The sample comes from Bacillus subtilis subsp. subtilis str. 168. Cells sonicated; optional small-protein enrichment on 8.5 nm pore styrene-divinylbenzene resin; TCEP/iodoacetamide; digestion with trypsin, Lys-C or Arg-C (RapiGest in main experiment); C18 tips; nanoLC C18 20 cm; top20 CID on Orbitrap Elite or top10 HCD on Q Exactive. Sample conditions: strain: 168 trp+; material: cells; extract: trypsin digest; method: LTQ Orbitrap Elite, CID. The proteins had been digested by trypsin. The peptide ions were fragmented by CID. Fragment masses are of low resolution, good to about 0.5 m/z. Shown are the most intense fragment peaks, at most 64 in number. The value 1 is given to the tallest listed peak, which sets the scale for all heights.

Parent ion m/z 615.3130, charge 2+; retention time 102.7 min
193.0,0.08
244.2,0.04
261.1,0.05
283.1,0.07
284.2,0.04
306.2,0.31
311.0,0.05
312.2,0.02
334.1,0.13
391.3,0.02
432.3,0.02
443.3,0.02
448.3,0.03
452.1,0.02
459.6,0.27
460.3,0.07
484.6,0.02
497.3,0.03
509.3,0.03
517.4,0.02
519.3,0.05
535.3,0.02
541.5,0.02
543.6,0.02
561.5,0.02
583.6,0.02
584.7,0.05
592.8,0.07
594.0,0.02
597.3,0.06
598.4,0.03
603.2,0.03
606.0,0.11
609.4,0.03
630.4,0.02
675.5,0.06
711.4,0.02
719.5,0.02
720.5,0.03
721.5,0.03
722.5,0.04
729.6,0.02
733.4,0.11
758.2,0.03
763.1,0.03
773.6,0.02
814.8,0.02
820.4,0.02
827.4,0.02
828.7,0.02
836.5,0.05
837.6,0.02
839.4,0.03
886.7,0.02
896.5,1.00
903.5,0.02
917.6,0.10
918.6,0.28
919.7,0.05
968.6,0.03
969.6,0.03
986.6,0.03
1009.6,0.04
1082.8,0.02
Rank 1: (+57.02)-YIYDVAGFPK, probability 0.80
Neutral mass: 1228.611 Da
Fragment assignments: 244.2 -> y2; 306.2 -> a2; 334.1 -> b2; 391.3 -> y3; 448.3 -> y4; 497.3 -> b3; 519.3 -> y5; 606.0 -> p-H2O^2+; 711.4 -> b5; 733.4 -> y7; 839.4 -> b7; 896.5 -> y8; 986.6 -> b8; 1009.6 -> y9